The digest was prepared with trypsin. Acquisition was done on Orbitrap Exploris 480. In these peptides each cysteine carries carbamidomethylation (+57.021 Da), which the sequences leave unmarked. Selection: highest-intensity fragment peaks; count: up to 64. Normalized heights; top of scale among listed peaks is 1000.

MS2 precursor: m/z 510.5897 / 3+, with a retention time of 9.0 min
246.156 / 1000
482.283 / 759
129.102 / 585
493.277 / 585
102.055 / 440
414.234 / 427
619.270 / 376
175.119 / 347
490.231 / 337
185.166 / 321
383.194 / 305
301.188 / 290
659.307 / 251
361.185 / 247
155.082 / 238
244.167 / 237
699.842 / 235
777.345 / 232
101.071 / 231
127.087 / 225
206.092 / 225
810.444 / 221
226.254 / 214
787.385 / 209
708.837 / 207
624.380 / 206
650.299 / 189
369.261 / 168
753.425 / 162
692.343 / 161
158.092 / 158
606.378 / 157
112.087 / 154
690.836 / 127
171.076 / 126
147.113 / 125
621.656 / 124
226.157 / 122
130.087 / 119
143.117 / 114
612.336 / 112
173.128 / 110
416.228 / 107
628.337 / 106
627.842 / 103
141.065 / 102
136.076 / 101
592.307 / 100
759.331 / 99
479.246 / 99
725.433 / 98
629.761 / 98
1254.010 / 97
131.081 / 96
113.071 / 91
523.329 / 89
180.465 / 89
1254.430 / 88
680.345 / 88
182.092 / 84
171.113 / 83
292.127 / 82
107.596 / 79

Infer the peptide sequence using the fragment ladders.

The precursor at m/z 510.5897 with charge 3+ has a neutral mass of 1528.747 Da.

For the y series, read from the C-terminus and start from water plus a proton (19.018):
y1 175.119: +156.101 = R
y2 246.156: +71.037 = A
y3 361.185: +115.029 = D
y4 490.231: +129.046 = E
y5 619.270: +129.039 = E
y7 777.345: +158.075 = a gap (could be A + S, or G + T, in either order)
What remains between the final y ion and the whole peptide (MH+)? 752.41 = a gap (residues unknown)

b ions: N-terminus first, starting mass one proton (1.007):
b? 369.261: +368.254 = a gap (residues unknown)
b? 523.329: +154.068 = a gap (could be G + P, in either order)
b? 624.380: +101.051 = T
b? 753.425: +129.045 = E
b? 810.444: +57.019 = G

The complement of y 619.270 lies 101.05 from b 810.444: T

That gives [gap 368.254][gap 154.068]TEGTEEDAR; these steps do not settle the rest.

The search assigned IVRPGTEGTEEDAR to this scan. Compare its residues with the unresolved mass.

368.254 = IVR (calculated 368.254)
154.068 = PG (calculated 154.074)
Whole peptide: calculated 1528.748 Da, measured 1528.747.

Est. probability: 99%
Marked peaks:
102.055	immonium E
112.087	immonium R-NH3
158.092	y1-NH3
175.119	y1
185.166	a2
246.156	y2
361.185	y3
369.261	b3
490.231	y4
523.329	b5
606.378	b6-H2O
619.270	y5
624.380	b6
650.299	y12-H2O++
659.307	y12++
699.842	y13-H2O++
708.837	y13++
725.433	a7
753.425	b7
759.331	y7-H2O
777.345	y7
810.444	b8